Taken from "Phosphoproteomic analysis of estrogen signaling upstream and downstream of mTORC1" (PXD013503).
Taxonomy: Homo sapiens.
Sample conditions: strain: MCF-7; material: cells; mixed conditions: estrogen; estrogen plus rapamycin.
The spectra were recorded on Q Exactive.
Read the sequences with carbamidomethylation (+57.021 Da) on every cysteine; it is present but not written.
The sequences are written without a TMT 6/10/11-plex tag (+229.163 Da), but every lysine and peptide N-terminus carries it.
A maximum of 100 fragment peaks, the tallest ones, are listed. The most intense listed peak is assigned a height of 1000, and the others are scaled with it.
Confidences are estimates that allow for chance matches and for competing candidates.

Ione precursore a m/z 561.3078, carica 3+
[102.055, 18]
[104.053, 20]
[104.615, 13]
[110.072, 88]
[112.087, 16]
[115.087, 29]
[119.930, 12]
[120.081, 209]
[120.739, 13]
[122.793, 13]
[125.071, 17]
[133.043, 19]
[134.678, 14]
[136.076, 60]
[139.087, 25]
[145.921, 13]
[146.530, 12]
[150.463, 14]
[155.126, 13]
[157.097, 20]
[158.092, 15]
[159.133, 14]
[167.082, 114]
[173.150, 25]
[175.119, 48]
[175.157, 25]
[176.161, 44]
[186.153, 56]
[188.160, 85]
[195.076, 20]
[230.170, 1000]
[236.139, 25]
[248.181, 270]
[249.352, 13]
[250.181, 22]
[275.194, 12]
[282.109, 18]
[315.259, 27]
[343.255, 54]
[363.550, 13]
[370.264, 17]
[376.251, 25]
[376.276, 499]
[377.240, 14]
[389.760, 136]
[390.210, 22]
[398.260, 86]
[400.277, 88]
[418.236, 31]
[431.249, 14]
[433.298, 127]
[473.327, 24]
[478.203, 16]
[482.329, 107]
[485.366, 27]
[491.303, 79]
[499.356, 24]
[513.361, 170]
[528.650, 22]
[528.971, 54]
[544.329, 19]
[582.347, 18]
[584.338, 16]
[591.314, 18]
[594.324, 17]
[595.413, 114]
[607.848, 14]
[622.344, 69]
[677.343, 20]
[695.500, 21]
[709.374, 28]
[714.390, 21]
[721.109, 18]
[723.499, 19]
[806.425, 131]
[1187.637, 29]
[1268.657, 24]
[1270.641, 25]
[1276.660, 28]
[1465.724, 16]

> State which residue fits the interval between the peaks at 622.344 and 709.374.
The gap is 87.030, which matches serine (S), residue mass 87.032.

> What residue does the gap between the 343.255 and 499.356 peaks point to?
Here the gap is 156.101, a match for arginine (R) with its residue mass of 156.101.

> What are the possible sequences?
LRLPS(ph)PSMDK
Assignment confidence: 99%

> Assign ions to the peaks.
104.053 imm(M)
112.087 imm(R-NH3)
230.170 intact tag
250.181 b2(2+)
315.259 a1
343.255 b1
376.276 y1
389.760 b5-H3PO4(2+)
482.329 b2-NH3
491.303 y2
499.356 b2
528.650 precursor-H3PO4(3+)
595.413 b3-NH3
622.344 y3
709.374 y4
806.425 y5

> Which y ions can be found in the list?
y1, y2, y3, y4 and y5.

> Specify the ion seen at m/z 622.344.
m/z 622.344 represents y3, namely the last 3 residues (MDK), charge 1+.

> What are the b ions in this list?
b1 and b2.